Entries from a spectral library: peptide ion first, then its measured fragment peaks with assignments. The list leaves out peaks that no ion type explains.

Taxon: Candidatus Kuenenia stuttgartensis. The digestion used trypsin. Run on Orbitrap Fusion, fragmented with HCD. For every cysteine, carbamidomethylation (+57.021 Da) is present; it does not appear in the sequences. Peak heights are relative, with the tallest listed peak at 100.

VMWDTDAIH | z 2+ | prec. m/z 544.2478
mz 156.078 abund 63 (y1)
mz 159.093 abund 70 (imm W)
mz 203.123 abund 100 (a2)
mz 217.083 abund 4 (internal-DT)
mz 231.118 abund 15 (b2)
mz 269.162 abund 20 (y2)
mz 288.121 abund 9 (internal-TDA)
mz 290.134 abund 11 (internal-MW-CO)
mz 302.115 abund 7 (internal-WD)
mz 318.129 abund 5 (internal-MW)
mz 332.111 abund 6 (internal-DTD)
mz 340.200 abund 12 (y3)
mz 401.206 abund 3 (internal-TDAI)
mz 403.149 abund 23 (internal-DTDA)
mz 403.163 abund 3 (internal-WDT)
mz 455.228 abund 8 (y4)
mz 518.191 abund 5 (internal-WDTD)
mz 556.276 abund 26 (y5)
mz 653.293 abund 6 (y6-H2O)
mz 671.304 abund 41 (y6)
mz 839.374 abund 7 (y7-H2O)
mz 857.384 abund 68 (y7)
mz 988.426 abund 8 (y8)
Confidence in the match: secure, 99%

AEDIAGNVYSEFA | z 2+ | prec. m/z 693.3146
mz 120.081 abund 100 (imm F)
mz 136.076 abund 32 (imm Y)
mz 173.093 abund 10 (a2)
mz 201.088 abund 13 (b2)
mz 201.124 abund 13 (internal-DI-CO)
mz 217.083 abund 15 (internal-SE)
mz 229.119 abund 6 (internal-DI)
mz 237.125 abund 50 (y2)
mz 242.151 abund 5 (internal-IAG)
mz 271.141 abund 6 (internal-GNV)
mz 316.115 abund 34 (b3)
mz 342.179 abund 6 (internal-AGNV)
mz 364.152 abund 6 (internal-SEF)
mz 401.205 abund 12 (a4)
mz 429.200 abund 7 (b4)
mz 500.238 abund 7 (b5)
mz 654.275 abund 7 (b7-NH3)
mz 671.303 abund 8 (b7)
mz 753.345 abund 13 (b8-NH3)
mz 770.372 abund 22 (b8)
Confidence in the match: secure, 99%

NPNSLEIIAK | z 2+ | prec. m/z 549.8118
mz 129.103 abund 31 (y1-H2O)
mz 130.087 abund 19 (y1-NH3)
mz 147.114 abund 52 (y1)
mz 184.109 abund 23 (a2)
mz 195.078 abund 32 (b2-NH3)
mz 200.141 abund 14 (y2-H2O)
mz 201.125 abund 8 (y2-NH3)
mz 212.104 abund 47 (b2)
mz 218.151 abund 94 (y2)
mz 243.135 abund 9 (internal-LE)
mz 299.137 abund 9 (internal-PNS)
mz 309.121 abund 24 (b3-NH3)
mz 330.168 abund 14 (internal-SLE)
mz 331.236 abund 58 (y3)
mz 356.220 abund 10 (internal-LEI)
mz 396.154 abund 14 (b4-NH3)
mz 443.253 abund 19 (internal-SLEI)
mz 444.211 abund 12 (internal-NSLE)
mz 444.320 abund 48 (y4)
mz 483.787 abund 15 (y9-H2O(2+))
mz 484.279 abund 23 (y9-NH3(2+))
mz 492.793 abund 83 (y9(2+))
mz 540.809 abund 8 (precursor-H2O(2+))
mz 541.265 abund 9 (internal-PNSLE)
mz 541.302 abund 7 (precursor-NH3(2+))
mz 555.353 abund 14 (y5-H2O)
mz 573.364 abund 80 (y5)
mz 638.281 abund 8 (b6-NH3)
mz 654.350 abund 13 (internal-PNSLEI)
mz 655.308 abund 10 (b6)
mz 686.449 abund 38 (y6)
mz 755.471 abund 7 (y7-H2O)
mz 773.481 abund 100 (y7)
mz 870.498 abund 17 (y8-NH3)
mz 887.525 abund 70 (y8)
mz 984.579 abund 7 (y9)
Confidence in the match: secure, 99%